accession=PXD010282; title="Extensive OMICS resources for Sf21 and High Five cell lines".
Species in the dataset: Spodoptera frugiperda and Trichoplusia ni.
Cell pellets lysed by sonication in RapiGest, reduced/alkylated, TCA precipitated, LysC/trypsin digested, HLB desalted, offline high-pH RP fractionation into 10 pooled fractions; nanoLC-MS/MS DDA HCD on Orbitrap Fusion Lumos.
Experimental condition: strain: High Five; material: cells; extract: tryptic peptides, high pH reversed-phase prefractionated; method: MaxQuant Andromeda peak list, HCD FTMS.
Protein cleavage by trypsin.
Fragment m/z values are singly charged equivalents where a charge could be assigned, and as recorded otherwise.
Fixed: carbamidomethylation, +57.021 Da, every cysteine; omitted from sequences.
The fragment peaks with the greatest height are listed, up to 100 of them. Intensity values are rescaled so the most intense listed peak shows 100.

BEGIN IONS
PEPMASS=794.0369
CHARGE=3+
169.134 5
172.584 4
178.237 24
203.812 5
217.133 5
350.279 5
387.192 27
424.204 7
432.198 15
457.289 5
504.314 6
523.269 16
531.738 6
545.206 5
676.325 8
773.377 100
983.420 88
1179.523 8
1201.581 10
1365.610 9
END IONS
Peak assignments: {"y3": 432.20, "y5": 676.33, "y6": 773.38, "y6^2+": 387.19, "y10": 1201.58, "b3": 424.20, "b4": 523.27, "b8": 983.42, "b10": 1179.52, "b12": 1365.61, "b9-H2O^2+": 531.74}
Match: [Acetyl]-MIHVDETDPVGEIEPPFPCR - good, 90%
Formula: C104H158N26O34S2; Precursor mass error: +0.6 ppm; Intensity explained: 82%; Cleavages seen: 8 of 19; Measured neutral mass: 2379.089 Da; Order not fixed by the main ion series: M1-H3, D5-D8, P9-V10, G11-E12, I13-E14, P16-F17, P18-R20